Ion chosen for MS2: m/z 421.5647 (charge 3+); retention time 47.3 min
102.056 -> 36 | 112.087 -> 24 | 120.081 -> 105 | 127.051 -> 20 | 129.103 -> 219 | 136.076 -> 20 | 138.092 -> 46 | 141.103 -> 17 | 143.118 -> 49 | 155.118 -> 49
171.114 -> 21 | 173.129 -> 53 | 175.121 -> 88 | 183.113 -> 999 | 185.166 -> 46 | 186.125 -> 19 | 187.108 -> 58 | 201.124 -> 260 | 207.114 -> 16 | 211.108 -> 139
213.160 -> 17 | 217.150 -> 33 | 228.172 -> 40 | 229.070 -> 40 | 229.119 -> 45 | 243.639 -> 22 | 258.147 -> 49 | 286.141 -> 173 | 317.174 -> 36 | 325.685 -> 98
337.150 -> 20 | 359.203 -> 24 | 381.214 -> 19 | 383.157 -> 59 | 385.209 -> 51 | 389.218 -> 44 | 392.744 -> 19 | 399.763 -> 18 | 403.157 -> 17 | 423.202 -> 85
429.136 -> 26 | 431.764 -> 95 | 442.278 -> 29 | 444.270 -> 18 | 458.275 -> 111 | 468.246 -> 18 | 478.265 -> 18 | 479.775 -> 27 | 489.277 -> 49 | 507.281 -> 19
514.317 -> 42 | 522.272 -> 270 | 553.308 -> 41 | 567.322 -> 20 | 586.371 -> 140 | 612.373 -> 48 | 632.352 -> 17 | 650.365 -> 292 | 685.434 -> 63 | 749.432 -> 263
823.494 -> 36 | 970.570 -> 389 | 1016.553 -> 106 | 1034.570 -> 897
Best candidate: EVGDIVKVTRM[Oxidation]
ID confidence: 99%
Alternatives: -
PTMs: oxidation on M11; Intensity explained: 63%; Precursor neutral mass: 1261.672 Da
Marked peaks: {"y9": 1034.57, "y9-CH4SO": 970.57, "y5": 650.37, "y4": 522.27, "y6": 749.43, "a2": 201.12, "b3": 286.14, "y5-CH4SO": 586.37, "b2-H2O": 211.11, "y4-CH4SO": 458.28, "y9-H2O": 1016.55, "y5++": 325.69, "y7++": 431.76, "y3": 423.20, "y6-CH4SO": 685.43, "b4-H2O": 383.16, "internal VGDI": 385.21, "y8++": 489.28, "a3": 258.15, "internal IV-CO": 185.17, "b2": 229.12, "internal VK": 228.17, "y5-NH3++": 317.17, "a1": 102.06, "imm. R-NH3": 112.09, "y3-CH4SO": 359.20, "y10++": 567.32, "y7-CH4SO++": 399.76, "internal IV": 213.16, "y5-H2O": 632.35}

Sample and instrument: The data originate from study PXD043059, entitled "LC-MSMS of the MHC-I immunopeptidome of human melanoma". The sample analysed here came from Homo sapiens. Experimental condition: extract: MHC class I immunoprecipitated peptides. Enzyme field: none; sample not digested. Recorded on orbitrap.